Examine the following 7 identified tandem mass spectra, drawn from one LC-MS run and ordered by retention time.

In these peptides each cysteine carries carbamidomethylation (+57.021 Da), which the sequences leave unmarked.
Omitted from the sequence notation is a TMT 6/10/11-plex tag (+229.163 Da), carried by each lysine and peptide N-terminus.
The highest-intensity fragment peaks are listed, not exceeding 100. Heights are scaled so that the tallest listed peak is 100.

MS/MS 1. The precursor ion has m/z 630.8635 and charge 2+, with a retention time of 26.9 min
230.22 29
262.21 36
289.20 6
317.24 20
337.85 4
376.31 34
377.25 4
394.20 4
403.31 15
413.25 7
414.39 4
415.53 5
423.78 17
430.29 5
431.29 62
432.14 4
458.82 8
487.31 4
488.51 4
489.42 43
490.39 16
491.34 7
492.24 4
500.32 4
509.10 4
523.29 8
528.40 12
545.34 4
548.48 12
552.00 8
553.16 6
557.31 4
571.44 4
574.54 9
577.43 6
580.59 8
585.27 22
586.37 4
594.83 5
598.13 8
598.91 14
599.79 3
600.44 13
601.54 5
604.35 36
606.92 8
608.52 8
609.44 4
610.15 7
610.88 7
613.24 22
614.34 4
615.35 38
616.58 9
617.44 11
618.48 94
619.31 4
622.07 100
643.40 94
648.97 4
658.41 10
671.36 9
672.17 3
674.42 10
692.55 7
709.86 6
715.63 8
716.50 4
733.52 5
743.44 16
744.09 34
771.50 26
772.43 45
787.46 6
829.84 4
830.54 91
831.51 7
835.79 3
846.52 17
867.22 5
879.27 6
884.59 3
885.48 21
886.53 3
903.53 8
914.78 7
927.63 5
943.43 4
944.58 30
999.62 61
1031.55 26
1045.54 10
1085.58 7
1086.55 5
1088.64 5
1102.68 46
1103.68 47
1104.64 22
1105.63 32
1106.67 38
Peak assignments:
289.20,a1
317.24,b1
376.31,y1
377.25,y1 isotope
403.31,a2
413.25,b2-H2O
431.29,b2
432.14,b2 isotope
489.42,y2
490.39,y2 isotope
500.32,a3
528.40,b3
600.44,y3-H2O
601.54,y3-H2O isotope
618.48,y3
619.31,y3 isotope
622.07,prec-H2O 2+
643.40,b4
733.52,y4
772.43,b5
830.54,y5
831.51,y5 isotope
885.48,b6
886.53,b6 isotope
927.63,y6-NH3
944.58,y6
Candidate peptides:
* SNPDELK (99%)
Modifications: only the fixed ones; Monoisotopic mass: 1259.7127 Da; Protein match: BRCA1-associated protein (BRAP, Q7Z569); Protein positions: 79-85

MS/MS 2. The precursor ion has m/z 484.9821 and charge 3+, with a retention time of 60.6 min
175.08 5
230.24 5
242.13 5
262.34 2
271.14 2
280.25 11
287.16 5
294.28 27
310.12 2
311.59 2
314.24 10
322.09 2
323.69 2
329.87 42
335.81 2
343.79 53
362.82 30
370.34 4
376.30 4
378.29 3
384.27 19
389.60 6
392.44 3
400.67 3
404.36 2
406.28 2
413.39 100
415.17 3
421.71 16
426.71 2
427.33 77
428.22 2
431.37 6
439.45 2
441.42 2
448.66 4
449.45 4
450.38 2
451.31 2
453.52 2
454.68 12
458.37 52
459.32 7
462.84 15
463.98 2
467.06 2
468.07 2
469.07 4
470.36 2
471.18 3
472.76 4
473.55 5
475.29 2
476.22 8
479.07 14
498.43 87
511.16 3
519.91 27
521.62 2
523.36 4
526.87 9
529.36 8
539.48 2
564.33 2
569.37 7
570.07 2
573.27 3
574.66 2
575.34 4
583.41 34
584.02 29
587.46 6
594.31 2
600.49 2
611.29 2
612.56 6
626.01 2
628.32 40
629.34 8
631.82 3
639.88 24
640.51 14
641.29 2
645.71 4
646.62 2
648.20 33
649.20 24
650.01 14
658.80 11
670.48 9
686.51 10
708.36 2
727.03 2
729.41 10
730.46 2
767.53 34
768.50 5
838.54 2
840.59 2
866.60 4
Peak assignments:
175.08,y1
287.16,y5 2+
294.28,b1 2+
343.79,b2 2+
384.27,y7 2+ or y3-NH3
458.37,y4
459.32,y4 isotope
479.07,prec-H2O 3+
498.43,b5 2+
526.87,b6 2+
573.27,y5
583.41,b7 2+
587.46,b1
639.88,b8 2+
670.48,y6
686.51,b2
767.53,y7
768.50,y7 isotope
866.60,y8
Candidate peptides:
* KVPPDGLLR (99%)
Modifications: only the fixed ones; Monoisotopic mass: 1451.9230 Da; Protein match: Lysine-specific demethylase 2B (KDM2B, Q8NHM5); Protein positions: 784-792

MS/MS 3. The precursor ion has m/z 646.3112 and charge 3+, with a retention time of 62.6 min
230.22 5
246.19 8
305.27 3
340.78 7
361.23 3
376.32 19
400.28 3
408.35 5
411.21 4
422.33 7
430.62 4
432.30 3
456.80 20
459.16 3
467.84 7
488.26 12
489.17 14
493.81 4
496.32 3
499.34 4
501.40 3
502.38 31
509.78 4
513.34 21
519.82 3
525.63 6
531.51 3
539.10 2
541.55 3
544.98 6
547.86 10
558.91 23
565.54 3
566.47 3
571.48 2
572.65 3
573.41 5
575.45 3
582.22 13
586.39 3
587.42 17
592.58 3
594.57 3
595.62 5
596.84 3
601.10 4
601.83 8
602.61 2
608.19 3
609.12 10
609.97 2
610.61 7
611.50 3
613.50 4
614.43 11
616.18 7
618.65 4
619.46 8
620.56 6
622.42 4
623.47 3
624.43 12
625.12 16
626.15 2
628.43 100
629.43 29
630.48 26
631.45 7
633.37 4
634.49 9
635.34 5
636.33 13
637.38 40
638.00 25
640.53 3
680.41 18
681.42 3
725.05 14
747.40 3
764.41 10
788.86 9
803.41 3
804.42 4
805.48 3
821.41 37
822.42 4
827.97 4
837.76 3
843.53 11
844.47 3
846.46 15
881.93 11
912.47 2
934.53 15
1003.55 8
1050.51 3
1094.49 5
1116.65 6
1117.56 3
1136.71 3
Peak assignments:
246.19,y2
361.23,y3
411.21,y7 2+
467.84,y8 2+
489.17,y4
496.32,b2
502.38,b6 2+
547.86,y9 2+
558.91,b7 2+
587.42,b8 2+
636.33,y5
680.41,b4
681.42,b4 isotope
725.05,b10 2+
747.40,y6-NH3
764.41,y6
788.86,b11 2+
821.41,y7
822.42,y7 isotope
843.53,b5
844.47,b5 isotope
846.46,b12 2+
881.93,b13 2+
934.53,y8
1003.55,b6
1094.49,y9
1116.65,b7
1117.56,b7 isotope
Candidate peptides:
* HELAYCLGQM(+15.99)QDAR (99%)
Modifications: oxidation on M10; Monoisotopic mass: 1935.9134 Da; Protein match: Deoxyhypusine hydroxylase (DOHH, Q9BU89); Protein positions: 56-69

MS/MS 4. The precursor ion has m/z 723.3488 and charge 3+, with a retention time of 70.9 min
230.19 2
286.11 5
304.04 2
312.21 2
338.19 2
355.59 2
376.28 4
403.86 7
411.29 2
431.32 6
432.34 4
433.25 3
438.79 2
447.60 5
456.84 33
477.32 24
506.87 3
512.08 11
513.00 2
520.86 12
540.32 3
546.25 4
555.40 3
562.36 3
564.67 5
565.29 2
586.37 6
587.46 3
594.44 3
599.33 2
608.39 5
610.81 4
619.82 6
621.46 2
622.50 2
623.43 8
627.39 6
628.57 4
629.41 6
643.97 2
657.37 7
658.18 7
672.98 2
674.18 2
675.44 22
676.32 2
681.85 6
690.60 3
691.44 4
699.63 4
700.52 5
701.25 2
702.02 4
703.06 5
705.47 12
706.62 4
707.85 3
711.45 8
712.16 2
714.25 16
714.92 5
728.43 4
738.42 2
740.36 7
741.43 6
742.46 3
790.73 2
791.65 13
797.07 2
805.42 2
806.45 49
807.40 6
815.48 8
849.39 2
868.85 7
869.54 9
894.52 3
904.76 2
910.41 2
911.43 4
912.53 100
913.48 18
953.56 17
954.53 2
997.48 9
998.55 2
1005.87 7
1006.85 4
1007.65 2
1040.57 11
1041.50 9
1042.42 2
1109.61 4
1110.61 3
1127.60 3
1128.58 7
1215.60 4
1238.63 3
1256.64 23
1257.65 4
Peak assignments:
312.21,y2
411.29,y3
456.84,y8 2+
477.32,b6 2+
520.86,b7 2+
540.32,y4
562.36,b3
608.39,y11 2+
627.39,y5
657.37,b4-H2O
675.44,b4
676.32,b4 isotope
681.85,y12 2+
728.43,y6
806.45,b5
807.40,b5 isotope
815.48,y7
912.53,y8
913.48,y8 isotope
953.56,b6
954.53,b6 isotope
997.48,b16 2+
1040.57,b7
1109.61,b8-H2O
1127.60,b8
1128.58,y10
1215.60,y11
1238.63,b9-H2O
1256.64,b9
1257.65,b9 isotope
Candidate peptides:
* TCALMFSSEPSTSEVHR (99%)
Modifications: only the fixed ones; Monoisotopic mass: 2167.0241 Da; Protein match: Isoform 3 of Tyrosine-protein kinase Fer (FER, P16591-3); Protein positions: 25-41

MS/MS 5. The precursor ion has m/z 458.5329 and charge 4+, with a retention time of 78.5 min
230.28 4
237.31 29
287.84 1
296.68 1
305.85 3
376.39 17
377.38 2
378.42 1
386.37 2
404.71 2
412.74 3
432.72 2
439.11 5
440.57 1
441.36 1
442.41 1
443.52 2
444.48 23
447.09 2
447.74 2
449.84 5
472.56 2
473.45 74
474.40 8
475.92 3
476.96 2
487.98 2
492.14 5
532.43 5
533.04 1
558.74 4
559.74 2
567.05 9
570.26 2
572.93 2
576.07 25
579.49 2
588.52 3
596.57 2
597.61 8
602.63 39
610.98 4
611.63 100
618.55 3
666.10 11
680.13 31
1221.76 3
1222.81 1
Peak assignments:
237.31,y2 2+
305.85,y3 2+
376.39,y1
377.38,y1 isotope
412.74,y9 3+
444.48,y10-H2O 3+
473.45,y2
474.40,y2 isotope
475.92,b6 2+
532.43,b7 2+
567.05,b8-H2O 2+
570.26,y8 2+
576.07,b8 2+
596.57,b3
602.63,b9-H2O 2+
611.63,b9 2+
618.55,y9 2+
666.10,y10-H2O 2+
680.13,b10 2+
1221.76,b9
1222.81,b9 isotope
Candidate peptides:
* RPLPWALSAHPK (99%)
Modifications: only the fixed ones; Monoisotopic mass: 1830.1034 Da; Protein match: Methylenetetrahydrofolate reductase (NADPH) (MTHFR, P42898); Protein positions: 345-356

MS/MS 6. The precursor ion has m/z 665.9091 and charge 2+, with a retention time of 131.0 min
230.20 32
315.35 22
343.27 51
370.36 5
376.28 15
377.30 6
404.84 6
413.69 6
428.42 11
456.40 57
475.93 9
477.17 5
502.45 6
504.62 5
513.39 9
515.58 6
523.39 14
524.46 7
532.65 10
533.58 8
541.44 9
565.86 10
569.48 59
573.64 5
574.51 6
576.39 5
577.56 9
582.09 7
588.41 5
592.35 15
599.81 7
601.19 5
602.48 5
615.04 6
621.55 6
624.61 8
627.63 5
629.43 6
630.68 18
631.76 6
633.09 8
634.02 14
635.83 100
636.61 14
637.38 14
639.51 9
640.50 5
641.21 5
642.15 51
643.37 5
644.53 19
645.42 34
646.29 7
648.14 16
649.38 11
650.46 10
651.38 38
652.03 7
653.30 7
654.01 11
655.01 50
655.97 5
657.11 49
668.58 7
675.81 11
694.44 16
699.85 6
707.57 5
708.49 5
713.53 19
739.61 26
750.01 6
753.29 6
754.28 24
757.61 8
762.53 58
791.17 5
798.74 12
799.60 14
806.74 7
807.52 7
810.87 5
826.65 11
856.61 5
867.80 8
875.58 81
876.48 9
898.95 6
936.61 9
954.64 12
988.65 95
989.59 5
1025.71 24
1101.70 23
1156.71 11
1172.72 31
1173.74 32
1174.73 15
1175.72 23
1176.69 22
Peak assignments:
315.35,a1
343.27,b1
377.30,y3
428.42,a2
456.40,b2
541.44,a3
569.48,b3
592.35,y5
657.11,prec-H2O 2+
668.58,b4
739.61,b5
762.53,y7
826.65,b6
875.58,y8
876.48,y8 isotope
936.61,b7-H2O
954.64,b7
988.65,y9
989.59,y9 isotope
1025.71,b8
1156.71,b9
Candidate peptides:
* LIIVASQAMR (99%)
Modifications: only the fixed ones; Monoisotopic mass: 1329.8005 Da; Protein match: General transcription factor 3C polypeptide 1 (GTF3C1, Q12789); Protein positions: 149-158

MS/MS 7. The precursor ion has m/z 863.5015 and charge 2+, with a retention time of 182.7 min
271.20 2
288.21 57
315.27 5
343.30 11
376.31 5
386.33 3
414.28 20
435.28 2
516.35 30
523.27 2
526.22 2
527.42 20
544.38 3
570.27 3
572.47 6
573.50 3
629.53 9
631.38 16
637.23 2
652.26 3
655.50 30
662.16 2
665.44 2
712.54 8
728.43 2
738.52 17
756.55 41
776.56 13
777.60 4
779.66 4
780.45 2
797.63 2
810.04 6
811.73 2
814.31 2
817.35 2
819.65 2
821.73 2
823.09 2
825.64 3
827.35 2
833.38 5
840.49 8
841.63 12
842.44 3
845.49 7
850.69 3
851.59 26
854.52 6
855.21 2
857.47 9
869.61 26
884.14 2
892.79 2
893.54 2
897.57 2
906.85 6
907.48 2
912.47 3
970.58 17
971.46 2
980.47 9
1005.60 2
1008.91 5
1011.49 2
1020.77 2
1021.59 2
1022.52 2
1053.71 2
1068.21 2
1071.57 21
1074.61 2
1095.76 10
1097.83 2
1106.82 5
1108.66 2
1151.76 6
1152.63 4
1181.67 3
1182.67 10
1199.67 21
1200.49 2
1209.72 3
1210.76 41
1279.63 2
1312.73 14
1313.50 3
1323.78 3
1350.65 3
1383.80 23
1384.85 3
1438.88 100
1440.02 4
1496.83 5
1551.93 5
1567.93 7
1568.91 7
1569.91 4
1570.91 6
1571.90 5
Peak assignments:
288.21,y2
315.27,a1
343.30,b1
414.28,b2
516.35,y4
527.42,b3
631.38,y5
655.50,b4
738.52,b5-H2O
756.55,b5
840.49,y7-NH3
841.63,a6
851.59,b6-H2O
854.52,prec-H2O 2+
857.47,y7
869.61,b6
970.58,y8
971.46,y8 isotope
1071.57,y9
1095.76,b8
1181.67,y10-H2O
1182.67,y10-NH3
1199.67,y10
1200.49,y10 isotope
1210.76,b9
1312.73,y11
1323.78,b10
1383.80,y12
1384.85,y12 isotope
1438.88,b11
1440.02,b11 isotope
1551.93,b12
Candidate peptides:
* LALQTIPEDLDLR (99%)
Modifications: only the fixed ones; Monoisotopic mass: 1724.9875 Da

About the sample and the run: The material is from Homo sapiens. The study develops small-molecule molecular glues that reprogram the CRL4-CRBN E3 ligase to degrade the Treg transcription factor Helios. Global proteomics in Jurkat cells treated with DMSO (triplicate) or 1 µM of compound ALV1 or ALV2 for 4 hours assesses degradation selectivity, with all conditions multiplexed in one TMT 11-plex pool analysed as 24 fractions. Recorded for this sample: run type: fraction series; strain: Jurkat; material: cells; health: T-cell acute lymphoblastic leukemia cell line; time: 4 hours; tmt channels: vehicle (DMSO) x3, ALV1 1 µM, ALV2 1 µM; fraction: 22. Proteins were cut into peptides with trypsin. Acquisition details: instrument Orbitrap Fusion Lumos, fragmentation CID. Low-resolution MS/MS; allow 0.5 m/z on fragment masses.